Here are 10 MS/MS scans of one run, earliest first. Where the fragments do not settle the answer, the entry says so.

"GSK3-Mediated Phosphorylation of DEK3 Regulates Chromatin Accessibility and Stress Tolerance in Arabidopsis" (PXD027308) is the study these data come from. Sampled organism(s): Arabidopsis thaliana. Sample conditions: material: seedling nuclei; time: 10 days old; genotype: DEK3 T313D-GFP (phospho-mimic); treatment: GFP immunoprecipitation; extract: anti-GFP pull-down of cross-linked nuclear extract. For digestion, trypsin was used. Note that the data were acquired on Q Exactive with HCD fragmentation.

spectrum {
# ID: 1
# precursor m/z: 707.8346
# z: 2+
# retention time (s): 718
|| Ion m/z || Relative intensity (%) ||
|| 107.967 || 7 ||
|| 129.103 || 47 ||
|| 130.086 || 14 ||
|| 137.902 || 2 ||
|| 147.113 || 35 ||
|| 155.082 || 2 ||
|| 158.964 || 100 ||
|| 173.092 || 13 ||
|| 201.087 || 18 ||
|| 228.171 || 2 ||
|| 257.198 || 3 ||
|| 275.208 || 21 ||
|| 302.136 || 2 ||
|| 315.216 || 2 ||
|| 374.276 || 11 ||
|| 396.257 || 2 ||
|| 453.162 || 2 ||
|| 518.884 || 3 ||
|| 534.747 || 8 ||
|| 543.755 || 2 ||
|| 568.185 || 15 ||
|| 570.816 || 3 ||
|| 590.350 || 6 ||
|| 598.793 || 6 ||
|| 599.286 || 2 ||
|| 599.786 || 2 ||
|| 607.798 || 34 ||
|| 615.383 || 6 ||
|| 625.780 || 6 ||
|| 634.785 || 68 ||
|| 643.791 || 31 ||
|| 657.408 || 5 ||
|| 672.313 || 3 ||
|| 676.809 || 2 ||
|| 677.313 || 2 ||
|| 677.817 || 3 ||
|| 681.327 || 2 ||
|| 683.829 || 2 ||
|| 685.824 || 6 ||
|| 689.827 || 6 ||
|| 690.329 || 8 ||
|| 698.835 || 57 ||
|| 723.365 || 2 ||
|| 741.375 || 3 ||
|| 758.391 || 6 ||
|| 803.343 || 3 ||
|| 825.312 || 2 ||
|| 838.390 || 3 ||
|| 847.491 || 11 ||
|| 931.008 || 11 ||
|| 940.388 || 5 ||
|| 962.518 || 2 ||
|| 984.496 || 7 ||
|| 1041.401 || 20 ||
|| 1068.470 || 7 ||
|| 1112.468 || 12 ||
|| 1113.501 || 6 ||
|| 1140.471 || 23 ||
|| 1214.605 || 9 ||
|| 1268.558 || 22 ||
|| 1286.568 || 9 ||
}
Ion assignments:
147.11: y1 +K
275.21: y2 +K
374.28: y3 +V
590.35: y5 +SE
847.49: y7 +KE
962.52: y8 +D
1214.61: y10 +TE[Cation:Na]
607.80: y10 2+
672.31: y11 2+ +E
201.09: b2 +AE
302.14: b3 +T
453.16: b4 +E[Cation:Na]
568.19: b5 +D
1041.40: b9
1140.47: b10 +V
1268.56: b11 +K
634.79: b11 2+
129.10: y1-H2O
130.09: y1-NH3
257.20: y2-H2O
598.79: y10-H2O 2+
599.29: y10-NH3 2+
625.78: b11-H2O 2+
173.09: a2
1112.47: a10
698.84: precursor-H2O 2+
228.17: internal VK
599.79: y10-NH3 2+ isotope
Candidate peptides: {"AETEDKESEVKK with a sodium ion in place of a proton (+21.982 Da) (unlocalised)": "90%"}
Observed mass: 1413.655 Da

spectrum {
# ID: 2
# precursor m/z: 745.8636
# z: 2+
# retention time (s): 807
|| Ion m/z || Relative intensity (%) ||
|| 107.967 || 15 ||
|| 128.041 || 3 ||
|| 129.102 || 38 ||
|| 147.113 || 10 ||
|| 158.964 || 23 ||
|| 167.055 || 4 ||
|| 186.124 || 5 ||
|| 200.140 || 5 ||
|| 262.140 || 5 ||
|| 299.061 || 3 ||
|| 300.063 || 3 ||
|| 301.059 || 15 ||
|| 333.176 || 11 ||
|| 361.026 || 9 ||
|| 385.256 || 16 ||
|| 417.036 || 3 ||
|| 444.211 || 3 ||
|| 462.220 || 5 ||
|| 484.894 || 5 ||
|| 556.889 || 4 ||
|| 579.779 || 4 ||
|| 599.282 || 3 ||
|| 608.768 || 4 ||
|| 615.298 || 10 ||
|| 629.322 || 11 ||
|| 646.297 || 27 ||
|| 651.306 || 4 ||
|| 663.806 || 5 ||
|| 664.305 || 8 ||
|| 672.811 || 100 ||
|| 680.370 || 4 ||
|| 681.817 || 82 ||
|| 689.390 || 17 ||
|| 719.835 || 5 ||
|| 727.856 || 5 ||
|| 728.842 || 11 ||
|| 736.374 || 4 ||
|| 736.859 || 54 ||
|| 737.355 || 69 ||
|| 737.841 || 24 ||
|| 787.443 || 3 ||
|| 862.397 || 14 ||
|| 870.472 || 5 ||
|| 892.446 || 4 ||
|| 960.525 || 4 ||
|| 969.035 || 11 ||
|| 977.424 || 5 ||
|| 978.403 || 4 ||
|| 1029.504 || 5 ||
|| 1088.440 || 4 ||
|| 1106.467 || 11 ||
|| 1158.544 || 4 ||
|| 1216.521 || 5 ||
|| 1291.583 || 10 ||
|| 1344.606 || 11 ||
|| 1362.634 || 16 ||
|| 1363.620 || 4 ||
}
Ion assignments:
147.11: y1 +K
262.14: y2 +D
333.18: y3 +A
462.22: y4 +E
599.28: y5 +H
977.42: y8 +D[Cation:Na]IQ
1106.47: y9 +E
1291.58: y11 +GK
646.30: y11 2+
1362.63: y12 +A
681.82: y12 2+
200.14: b2 +KA
385.26: b4 +GK
651.31: b6 +ED[Cation:Na]
892.45: b8 +IQ
1029.50: b9 +H
1158.54: b10 +E
579.78: b10 2+
615.30: b11 2+ +A
1344.61: b12 +D
672.81: b12 2+
129.10: y1-H2O
444.21: y4-H2O
663.81: b12-H2O 2+
664.31: b12-NH3 2+
736.86: precursor-H2O 2+
737.36: precursor-NH3 2+
186.12: internal GK
Candidate peptides: {"KAGKEDIQHEADK and a sodium ion in place of a proton (+21.982 Da), position not fixed by the fragments": "90%"}
Observed mass: 1489.713 Da

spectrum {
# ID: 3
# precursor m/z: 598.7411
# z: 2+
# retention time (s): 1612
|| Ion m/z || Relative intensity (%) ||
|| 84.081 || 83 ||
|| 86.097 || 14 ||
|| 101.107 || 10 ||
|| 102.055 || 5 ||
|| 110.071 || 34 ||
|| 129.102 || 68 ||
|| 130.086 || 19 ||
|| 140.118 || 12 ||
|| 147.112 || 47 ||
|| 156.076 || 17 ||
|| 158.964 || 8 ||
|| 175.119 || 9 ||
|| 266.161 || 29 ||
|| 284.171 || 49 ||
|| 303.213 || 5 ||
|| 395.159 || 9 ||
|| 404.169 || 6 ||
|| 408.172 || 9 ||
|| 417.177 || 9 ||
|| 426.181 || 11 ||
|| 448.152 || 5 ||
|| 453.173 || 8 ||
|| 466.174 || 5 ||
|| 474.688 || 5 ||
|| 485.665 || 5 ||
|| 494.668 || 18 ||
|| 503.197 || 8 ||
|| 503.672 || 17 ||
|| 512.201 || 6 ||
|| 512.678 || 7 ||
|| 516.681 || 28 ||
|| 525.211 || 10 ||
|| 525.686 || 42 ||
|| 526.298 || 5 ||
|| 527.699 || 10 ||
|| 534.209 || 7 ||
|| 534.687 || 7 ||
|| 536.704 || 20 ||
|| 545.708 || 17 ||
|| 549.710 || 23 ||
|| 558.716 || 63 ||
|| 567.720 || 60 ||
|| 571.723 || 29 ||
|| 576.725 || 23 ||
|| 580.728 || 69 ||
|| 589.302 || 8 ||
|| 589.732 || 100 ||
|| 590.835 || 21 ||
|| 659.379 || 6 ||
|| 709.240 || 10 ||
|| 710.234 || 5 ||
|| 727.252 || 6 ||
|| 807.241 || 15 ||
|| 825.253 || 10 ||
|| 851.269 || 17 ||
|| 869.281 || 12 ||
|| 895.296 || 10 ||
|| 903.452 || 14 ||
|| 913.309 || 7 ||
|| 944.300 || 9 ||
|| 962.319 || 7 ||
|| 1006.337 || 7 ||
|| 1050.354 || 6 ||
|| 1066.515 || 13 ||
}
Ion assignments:
147.11: y1 +K
284.17: y2 +H
426.18: y7 2+
913.31: b8
525.69: b9 2+ +H
129.10: y1-H2O
130.09: y1-NH3
266.16: y2-H2O
417.18: y7-H2O 2+
474.69: y8-H2O 2+
525.21: y9-H2O 2+
895.30: b8-H2O
516.68: b9-H2O 2+
102.06: a1
589.73: precursor-H2O 2+
84.08: K-NH3 immonium
86.10: L/I immonium
101.11: K immonium
110.07: H immonium
Candidate peptides: {"ETDITEADHK + a calcium ion in place of two protons (+37.947 Da) (site open)": "90%"}
Observed mass: 1195.468 Da

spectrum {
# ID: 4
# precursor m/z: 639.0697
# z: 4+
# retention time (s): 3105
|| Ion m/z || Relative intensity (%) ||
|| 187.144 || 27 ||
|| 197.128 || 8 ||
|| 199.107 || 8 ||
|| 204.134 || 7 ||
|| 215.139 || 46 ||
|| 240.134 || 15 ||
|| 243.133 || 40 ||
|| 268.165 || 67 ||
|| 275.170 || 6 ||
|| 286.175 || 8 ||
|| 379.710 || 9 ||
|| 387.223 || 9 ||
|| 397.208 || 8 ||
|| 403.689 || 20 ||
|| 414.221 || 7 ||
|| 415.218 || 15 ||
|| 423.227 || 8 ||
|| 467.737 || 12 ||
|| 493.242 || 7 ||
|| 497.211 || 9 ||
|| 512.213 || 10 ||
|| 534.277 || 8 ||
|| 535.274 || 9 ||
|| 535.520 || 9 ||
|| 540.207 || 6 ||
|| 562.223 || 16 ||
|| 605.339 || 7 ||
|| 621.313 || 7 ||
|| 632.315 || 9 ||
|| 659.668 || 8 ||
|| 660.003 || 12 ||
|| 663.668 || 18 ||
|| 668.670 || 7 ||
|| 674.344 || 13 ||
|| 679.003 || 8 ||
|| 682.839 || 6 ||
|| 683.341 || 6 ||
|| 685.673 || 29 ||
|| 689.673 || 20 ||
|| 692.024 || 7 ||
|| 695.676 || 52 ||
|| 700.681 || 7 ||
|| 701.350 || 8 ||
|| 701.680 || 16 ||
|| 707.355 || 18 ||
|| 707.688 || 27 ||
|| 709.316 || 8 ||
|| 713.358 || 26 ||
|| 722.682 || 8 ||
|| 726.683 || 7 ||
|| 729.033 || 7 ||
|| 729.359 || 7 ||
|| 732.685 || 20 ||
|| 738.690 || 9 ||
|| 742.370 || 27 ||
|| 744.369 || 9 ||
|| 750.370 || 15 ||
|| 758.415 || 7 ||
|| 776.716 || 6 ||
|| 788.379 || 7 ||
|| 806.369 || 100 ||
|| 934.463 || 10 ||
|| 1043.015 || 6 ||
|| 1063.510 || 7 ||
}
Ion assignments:
204.13: y2 +GK
275.17: y3 +A
493.24: y5 +AM[Oxidation]
709.32: y7 +SE
806.37: y8 +P
403.69: y8 2+
934.46: y9 +K
467.74: y9 2+
1063.51: y10 +E
632.32: y12 2+ +SL
682.84: y13 2+ +T
621.31: y22 4+
286.18: b3 +ATI
415.22: b4 +E
742.37: y8-CH4SO
268.17: b3-H2O
397.21: b4-H2O
387.22: a4
683.34: y13 2+ isotope
Candidate peptides: {"ATIEPTANK[Hex]TTSLEKPSEAM[Oxidation]AGK": "80%", "other": "20%"}
Observed mass: 2552.250 Da

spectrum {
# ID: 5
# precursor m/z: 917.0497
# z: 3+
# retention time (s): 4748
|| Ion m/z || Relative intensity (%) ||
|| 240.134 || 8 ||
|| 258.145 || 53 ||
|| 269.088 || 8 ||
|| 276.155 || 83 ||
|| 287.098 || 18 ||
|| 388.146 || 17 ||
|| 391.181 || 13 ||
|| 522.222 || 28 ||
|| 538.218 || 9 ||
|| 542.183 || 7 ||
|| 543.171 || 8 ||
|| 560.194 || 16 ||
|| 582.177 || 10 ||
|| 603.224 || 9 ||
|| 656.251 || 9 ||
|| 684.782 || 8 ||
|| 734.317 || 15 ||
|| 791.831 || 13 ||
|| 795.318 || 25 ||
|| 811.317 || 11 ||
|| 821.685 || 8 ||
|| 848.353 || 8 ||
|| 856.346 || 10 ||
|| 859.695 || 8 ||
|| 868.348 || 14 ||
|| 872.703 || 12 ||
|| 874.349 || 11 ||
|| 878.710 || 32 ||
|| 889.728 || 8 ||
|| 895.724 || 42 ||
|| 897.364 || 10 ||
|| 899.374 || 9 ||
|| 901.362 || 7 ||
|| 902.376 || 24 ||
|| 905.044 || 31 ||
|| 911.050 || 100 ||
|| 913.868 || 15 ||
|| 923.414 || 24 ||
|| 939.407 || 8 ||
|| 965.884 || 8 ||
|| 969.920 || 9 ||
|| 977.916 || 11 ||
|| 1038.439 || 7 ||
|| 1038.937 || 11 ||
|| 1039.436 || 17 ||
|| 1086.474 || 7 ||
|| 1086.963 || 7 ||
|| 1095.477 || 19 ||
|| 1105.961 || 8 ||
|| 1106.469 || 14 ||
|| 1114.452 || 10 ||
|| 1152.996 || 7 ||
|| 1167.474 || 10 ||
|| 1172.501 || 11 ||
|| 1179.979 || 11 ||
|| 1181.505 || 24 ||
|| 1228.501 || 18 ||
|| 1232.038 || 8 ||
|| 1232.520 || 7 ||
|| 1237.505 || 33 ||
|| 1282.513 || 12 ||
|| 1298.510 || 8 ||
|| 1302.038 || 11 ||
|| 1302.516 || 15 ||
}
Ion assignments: no assignments
Candidate peptides: unidentified
Observed mass: 2748.127 Da

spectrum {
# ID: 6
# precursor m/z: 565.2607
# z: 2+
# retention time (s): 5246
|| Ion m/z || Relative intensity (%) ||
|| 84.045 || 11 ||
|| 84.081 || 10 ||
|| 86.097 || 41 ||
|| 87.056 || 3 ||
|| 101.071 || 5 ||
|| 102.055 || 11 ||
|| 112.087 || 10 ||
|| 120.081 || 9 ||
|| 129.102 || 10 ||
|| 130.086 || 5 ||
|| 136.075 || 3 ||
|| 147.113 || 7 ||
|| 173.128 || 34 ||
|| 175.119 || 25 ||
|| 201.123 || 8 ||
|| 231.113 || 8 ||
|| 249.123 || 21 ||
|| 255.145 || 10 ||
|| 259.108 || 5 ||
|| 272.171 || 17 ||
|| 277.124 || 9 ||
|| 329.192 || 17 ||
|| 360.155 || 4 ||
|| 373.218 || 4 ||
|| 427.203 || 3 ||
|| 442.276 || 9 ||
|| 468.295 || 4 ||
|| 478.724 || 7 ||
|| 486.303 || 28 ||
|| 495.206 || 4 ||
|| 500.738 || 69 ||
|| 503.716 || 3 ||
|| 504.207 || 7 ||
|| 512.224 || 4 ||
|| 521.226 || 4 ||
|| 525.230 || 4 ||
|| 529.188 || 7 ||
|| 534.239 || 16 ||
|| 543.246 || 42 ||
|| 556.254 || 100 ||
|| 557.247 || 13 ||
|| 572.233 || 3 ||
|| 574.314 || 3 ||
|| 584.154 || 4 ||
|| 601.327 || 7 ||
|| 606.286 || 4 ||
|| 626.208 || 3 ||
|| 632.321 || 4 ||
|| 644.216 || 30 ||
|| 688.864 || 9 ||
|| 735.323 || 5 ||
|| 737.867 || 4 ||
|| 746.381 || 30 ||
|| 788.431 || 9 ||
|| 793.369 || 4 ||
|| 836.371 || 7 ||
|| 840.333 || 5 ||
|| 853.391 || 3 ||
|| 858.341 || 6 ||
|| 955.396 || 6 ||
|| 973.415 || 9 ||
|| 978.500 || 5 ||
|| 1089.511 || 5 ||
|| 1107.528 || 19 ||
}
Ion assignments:
175.12: y1 +R
272.17: y2 +P
373.22: y3 +T
486.30: y4 +L
601.33: y5 +D
853.39: y7 +TE[Cation:Na]
427.20: y7 2+
500.74: y8 2+ +F
529.19: b4
644.22: b5 +D
858.34: b7 +LT
955.40: b8 +P
255.15: y2-NH3
468.30: y4-H2O
735.32: y6-NH3
836.37: y7-NH3
259.11: b2-H2O
360.16: b3-H2O
626.21: b5-H2O
840.33: b7-H2O
102.06: a1
249.12: a2
556.25: precursor-H2O 2+
84.05: E-H2O immonium
86.10: L/I immonium
112.09: R-NH3 immonium
120.08: F immonium
Candidate peptides: {"EFTEDLTPR + a sodium ion in place of a proton (+21.982 Da) (site open)": "90%"}
Observed mass: 1128.507 Da

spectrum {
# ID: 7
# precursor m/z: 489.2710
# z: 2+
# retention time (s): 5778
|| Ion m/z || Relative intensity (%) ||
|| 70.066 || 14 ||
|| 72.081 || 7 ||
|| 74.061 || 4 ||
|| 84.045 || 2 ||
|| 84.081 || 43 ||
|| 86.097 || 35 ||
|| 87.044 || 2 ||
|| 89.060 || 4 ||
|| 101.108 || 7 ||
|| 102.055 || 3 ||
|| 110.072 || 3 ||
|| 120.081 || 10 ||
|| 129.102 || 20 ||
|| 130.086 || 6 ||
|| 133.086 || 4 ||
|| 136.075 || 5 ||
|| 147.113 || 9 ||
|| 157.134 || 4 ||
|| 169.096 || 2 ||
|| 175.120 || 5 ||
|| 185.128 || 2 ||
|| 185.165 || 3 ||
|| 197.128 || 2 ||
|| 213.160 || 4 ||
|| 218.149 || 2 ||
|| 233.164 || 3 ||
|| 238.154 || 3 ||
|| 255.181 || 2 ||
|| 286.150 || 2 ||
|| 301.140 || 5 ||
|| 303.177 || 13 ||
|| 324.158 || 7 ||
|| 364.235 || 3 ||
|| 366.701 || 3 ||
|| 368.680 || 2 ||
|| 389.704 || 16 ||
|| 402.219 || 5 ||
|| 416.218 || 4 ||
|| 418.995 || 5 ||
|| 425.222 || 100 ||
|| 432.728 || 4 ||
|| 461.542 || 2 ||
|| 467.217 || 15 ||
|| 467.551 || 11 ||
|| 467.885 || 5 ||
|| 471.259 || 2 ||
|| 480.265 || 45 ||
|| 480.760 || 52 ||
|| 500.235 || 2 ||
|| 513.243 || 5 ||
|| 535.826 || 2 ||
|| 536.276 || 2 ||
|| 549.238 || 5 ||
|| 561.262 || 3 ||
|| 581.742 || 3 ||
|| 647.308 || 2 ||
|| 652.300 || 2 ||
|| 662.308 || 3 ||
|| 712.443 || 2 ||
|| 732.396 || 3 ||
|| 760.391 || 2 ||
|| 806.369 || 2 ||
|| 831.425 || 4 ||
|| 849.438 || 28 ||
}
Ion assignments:
147.11: y1 +K
218.15: y2 +A
652.30: y6
432.73: y8 2+ +VL
213.16: b2 +LV
647.31: b6
760.39: b7 +L
831.43: b8 +A
129.10: y1-H2O
130.09: y1-NH3
185.17: a2
732.40: a7
480.27: precursor-H2O 2+
480.76: precursor-NH3 2+
70.07: P immonium
72.08: V immonium
84.08: K-NH3 immonium
86.10: L/I immonium
101.11: K immonium
Candidate peptides: {"LVLPGELAK + a calcium ion in place of two protons (+37.947 Da) (site open)": "60%", "other": "40%"}
Observed mass: 976.527 Da

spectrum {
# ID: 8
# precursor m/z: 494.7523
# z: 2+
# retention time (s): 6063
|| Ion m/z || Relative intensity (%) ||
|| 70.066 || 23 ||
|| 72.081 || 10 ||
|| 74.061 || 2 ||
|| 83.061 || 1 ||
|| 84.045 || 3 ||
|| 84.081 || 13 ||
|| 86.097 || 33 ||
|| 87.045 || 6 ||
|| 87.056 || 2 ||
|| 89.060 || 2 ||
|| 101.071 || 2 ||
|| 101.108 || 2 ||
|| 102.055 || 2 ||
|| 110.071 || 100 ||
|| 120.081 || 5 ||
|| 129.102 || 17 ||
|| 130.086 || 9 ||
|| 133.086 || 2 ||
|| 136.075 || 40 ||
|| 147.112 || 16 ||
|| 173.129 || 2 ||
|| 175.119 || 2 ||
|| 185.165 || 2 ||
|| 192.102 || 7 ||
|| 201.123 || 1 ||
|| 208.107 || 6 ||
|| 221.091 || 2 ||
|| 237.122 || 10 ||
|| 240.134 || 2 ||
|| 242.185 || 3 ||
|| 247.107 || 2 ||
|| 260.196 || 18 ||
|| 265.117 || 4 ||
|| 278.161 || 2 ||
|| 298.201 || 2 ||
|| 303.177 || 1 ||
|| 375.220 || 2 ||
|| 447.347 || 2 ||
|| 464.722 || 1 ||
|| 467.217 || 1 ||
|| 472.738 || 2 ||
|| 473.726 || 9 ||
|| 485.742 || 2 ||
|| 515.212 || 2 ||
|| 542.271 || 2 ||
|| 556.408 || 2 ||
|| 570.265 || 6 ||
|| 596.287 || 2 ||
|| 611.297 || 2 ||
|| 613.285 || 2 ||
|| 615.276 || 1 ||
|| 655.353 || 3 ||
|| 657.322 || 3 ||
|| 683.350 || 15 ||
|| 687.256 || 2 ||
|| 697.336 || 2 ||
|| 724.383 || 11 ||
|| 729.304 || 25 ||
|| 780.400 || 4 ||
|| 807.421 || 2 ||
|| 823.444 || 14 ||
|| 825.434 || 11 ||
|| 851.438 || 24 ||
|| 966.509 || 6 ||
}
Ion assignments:
147.11: y1 +K
260.20: y2 +L
375.22: y3 +D
611.30: y5 +D[Cation:Na]V
724.38: y6 +L
825.43: y7 +T
265.12: b2 +YT
515.21: b4 +LD[Cation:Na]
729.30: b6 +VD
129.10: y1-H2O
130.09: y1-NH3
242.19: y2-H2O
807.42: y7-H2O
247.11: b2-H2O
237.12: a2
485.74: precursor-H2O 2+
72.08: V immonium
74.06: T immonium
84.08: K-NH3 immonium
86.10: L/I immonium
101.11: K immonium
136.08: Y immonium
Candidate peptides: {"YTLDVDLK with a sodium ion in place of a proton (+21.982 Da) (unlocalised)": "90%"}
Observed mass: 987.490 Da

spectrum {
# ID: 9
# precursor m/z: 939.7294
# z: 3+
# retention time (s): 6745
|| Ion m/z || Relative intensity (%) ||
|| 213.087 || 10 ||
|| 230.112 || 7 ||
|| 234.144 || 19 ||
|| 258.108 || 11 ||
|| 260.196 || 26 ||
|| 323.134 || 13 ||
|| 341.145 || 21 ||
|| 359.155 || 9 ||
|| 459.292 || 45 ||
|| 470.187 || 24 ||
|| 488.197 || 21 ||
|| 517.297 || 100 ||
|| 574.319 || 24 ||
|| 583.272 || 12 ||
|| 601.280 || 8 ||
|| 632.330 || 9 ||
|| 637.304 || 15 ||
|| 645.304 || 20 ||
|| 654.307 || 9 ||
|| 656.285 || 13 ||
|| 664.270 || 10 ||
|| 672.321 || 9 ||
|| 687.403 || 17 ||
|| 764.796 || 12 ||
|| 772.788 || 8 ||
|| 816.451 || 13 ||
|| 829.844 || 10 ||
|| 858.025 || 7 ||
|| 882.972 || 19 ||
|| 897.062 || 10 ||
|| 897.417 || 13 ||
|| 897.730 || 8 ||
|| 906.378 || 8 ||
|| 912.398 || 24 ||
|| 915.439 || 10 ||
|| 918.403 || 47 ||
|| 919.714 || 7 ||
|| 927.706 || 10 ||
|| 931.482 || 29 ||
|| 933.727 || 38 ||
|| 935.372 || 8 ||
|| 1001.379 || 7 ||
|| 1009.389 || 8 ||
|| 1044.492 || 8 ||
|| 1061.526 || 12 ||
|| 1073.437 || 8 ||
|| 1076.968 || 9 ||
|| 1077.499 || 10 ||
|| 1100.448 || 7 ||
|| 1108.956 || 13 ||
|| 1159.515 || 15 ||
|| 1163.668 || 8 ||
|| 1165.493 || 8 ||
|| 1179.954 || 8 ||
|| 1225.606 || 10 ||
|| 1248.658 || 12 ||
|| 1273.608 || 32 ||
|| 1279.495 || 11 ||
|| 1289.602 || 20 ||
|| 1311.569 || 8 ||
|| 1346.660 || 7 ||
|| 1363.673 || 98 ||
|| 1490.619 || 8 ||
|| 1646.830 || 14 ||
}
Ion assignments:
260.20: y2 +IK
459.29: y4 +AQ
574.32: y5 +D
687.40: y6 +I
816.45: y7 +E
1061.53: y9 +NM
1273.61: y11 +PD
637.30: y11 2+
829.84: y14 2+ +M[Oxidation]AE[Cation:Ca]
1009.39: y17 2+ +DED
1073.44: y18 2+ +K
1108.96: y19 2+ +A
1165.49: y20 2+ +L
359.16: b3 +ETQ
488.20: b4 +E
601.28: b5 +L
672.32: b6 +A
915.44: b8 +KD
1044.49: b9 +E
1159.52: b10 +D
772.79: b13 2+ +M[Oxidation]AE[Cation:Ca]
1001.38: b17 2+
1179.95: b20 2+ +EID
1279.50: b22 2+ +AQ
1100.45: y19-NH3 2+
213.09: b2-H2O
341.15: b3-H2O
470.19: b4-H2O
583.27: b5-H2O
654.31: b6-H2O
897.42: b8-H2O
933.73: precursor-H2O 3+
230.11: internal TQ
258.11: internal QE
Candidate peptides: {"ETQELAKDEDM[Oxidation]AEPDNMEIDAQIK, carrying a calcium ion in place of two protons (+37.947 Da) at an undetermined site": "85%", "other": "15%"}
Observed mass: 2816.166 Da

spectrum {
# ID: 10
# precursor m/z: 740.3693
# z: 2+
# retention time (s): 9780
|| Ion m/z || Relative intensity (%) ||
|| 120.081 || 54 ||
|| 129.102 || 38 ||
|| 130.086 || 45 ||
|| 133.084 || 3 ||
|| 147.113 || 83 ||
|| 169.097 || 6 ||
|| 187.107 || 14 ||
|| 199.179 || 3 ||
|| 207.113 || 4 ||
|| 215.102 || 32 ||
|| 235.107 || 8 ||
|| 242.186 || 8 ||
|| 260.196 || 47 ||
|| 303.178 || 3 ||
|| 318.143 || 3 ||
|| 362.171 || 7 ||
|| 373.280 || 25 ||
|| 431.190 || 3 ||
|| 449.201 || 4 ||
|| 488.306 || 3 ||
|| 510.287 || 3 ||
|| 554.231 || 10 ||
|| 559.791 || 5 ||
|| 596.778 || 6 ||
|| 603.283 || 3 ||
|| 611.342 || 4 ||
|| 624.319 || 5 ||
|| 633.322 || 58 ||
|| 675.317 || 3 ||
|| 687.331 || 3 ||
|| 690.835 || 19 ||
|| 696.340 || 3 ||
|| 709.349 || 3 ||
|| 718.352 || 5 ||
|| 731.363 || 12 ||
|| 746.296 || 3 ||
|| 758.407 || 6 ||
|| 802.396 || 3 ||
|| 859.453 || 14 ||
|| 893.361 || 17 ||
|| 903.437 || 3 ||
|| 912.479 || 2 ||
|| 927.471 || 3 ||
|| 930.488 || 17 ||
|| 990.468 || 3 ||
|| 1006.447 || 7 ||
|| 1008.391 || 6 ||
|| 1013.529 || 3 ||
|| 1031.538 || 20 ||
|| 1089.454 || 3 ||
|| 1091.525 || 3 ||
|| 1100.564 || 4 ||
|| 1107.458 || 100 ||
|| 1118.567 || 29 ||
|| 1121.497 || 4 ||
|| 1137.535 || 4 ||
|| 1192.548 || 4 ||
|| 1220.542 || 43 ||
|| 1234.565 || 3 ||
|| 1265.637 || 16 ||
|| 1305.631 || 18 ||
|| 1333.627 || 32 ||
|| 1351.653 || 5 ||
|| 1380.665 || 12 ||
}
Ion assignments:
147.11: y1 +K
260.20: y2 +L
373.28: y3 +I
510.29: y4 +D[Cation:Na]
611.34: y5 +T
758.41: y6 +F
859.45: y7 +T
930.49: y8 +A
1031.54: y9 +T
1118.57: y10 +S
559.79: y10 2+
1265.64: y11 +F
633.32: y11 2+
1380.67: y12 +D
690.84: y12 2+
215.10: b2 +VD
362.17: b3 +F
449.20: b4 +S
1107.46: b10
1220.54: b11 +I
1333.63: b12 +L
129.10: y1-H2O
130.09: y1-NH3
242.19: y2-H2O
912.48: y8-H2O
1013.53: y9-H2O
1100.56: y10-H2O
624.32: y11-H2O 2+
431.19: b4-H2O
1089.45: b10-H2O
187.11: a2
1192.55: a11
1305.63: a12
731.36: precursor-H2O 2+
207.11: internal FS-CO
235.11: internal FS
120.08: F immonium
Candidate peptides: {"VDFSTATFTDILK and a sodium ion in place of a proton (+21.982 Da), position not fixed by the fragments": "90%"}
Observed mass: 1478.724 Da